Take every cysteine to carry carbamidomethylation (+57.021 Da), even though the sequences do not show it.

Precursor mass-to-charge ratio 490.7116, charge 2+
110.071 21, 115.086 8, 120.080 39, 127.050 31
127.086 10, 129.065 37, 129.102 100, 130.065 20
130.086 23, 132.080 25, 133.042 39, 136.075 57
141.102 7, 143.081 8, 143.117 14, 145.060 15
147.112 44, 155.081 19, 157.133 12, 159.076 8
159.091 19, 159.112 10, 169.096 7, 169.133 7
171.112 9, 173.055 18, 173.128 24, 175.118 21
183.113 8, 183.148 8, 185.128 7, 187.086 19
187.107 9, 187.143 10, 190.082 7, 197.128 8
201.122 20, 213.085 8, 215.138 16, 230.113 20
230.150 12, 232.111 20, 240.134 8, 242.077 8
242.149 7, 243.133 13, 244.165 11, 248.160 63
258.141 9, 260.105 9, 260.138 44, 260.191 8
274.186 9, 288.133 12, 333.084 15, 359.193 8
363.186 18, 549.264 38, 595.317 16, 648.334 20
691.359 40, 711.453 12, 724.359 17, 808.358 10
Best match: GDCVWDTK (confidence 99%)
PTMs: only the fixed ones
Chemical formula: C41H61N11O15S
Calculated monoisotopic mass: 979.4069 Da
Bonds covered: 6 of 7
Measured neutral mass: 979.409 Da
Residues whose order the peaks leave open: G1-D2
Interpreted peaks:
129.102  y1-H2O+
130.086  y1-NH3+
133.042  immonium C(cam)
145.060  a2+
147.112  y1+
159.091  immonium W
173.055  b2+
230.150  y2-H2O+
248.160  y2+
333.084  b3+
363.186  y3+
549.264  y4+
648.334  y5+
808.358  y6+

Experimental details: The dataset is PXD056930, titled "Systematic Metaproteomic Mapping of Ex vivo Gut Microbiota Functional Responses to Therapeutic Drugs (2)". Sample details: organism: human gut metagenome; material: feces (ex vivo cultured gut microbiota). Digestion: trypsin. Instrument: Orbitrap Exploris 480, HCD.